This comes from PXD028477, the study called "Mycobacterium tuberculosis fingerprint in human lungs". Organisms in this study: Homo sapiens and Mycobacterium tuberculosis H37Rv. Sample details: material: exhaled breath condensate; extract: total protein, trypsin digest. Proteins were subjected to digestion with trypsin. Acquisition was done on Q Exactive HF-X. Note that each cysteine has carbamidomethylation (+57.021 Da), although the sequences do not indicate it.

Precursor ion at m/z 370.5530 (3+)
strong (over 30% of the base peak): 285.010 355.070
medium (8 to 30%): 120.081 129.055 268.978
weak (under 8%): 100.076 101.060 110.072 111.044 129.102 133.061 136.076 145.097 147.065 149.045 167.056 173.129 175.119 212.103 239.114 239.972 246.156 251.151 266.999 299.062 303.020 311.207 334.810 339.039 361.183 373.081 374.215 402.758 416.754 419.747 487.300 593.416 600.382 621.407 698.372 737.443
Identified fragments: 110.072 = H immonium; 175.119 = y1; 600.382 = y5; 487.300 = y4; 374.215 = y3; 419.747 = y7++; 145.097 = a2; 737.443 = y6; 246.156 = y2
Likeliest peptide: ATVTHLIQAR (90%)
Modified residues: none; Monoisotopic mass: 1108.6353 Da; Error: +1.7 ppm; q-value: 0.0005; Protein: Gamma-glutamyl phosphate reductase (proA, P9WHV1); Order not shown by the fragments: A1-V3